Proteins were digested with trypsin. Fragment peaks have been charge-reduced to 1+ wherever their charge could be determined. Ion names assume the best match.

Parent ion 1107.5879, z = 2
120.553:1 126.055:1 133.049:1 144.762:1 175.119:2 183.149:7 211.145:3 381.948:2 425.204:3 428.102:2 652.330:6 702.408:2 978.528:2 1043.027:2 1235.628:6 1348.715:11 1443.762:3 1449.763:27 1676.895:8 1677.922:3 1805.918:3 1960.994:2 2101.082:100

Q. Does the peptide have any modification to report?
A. No, none to report.

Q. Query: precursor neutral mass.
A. 2213.161 Da, the result of (m/z minus 1.00728) times 2.

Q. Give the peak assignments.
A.
175.12: y1
978.53: y8
1235.63: y10
1348.72: y11
1449.76: y12
1676.90: y14
1805.92: y15
2101.08: y18
211.15: b2
652.33: b6
183.15: a2
425.20: internal PPTE

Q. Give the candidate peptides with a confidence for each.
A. IPPTENITLQEFETLALER (prob. 99%)

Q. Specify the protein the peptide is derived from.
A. DNA primase large subunit (LOC113501495, A0A7E5WDG2, Trichoplusia ni), residues 31 to 49.

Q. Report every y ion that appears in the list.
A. y1, y8, y10, y11, y12, y14, y15 and y18.

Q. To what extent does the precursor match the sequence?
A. +1.5 ppm, based on a calculated m/z of 1107.5863.